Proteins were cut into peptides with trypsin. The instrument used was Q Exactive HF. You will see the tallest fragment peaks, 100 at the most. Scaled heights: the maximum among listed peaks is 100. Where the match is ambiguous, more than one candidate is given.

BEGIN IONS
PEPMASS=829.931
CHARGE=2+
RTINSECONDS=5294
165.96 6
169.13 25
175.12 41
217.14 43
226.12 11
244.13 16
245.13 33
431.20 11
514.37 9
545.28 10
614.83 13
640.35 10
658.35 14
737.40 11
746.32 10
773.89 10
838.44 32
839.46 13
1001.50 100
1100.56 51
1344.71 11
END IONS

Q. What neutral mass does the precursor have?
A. It is 1657.847 Da, since (m/z − 1.00728) × 2 gives that value.

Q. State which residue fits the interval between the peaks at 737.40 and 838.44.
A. The observed gap, 101.04, agrees with the residue mass of threonine (T), 101.05.

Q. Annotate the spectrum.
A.
  175.12 y1 +R
  737.40 y6
  838.44 y7 +T
  1001.50 y8 +Y
  1100.56 y9 +V
  614.83 y10^2 +K
  245.13 b2 +IM
  431.20 b4 +AD
  658.35 b6 +KV
  640.35 b6-18
  217.14 a2
  244.13 int DK

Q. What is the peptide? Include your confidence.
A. IMADKVYTSAEFKR - firm

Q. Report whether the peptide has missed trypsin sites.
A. Missed cleavages: 2; C-terminal to K5 and K13.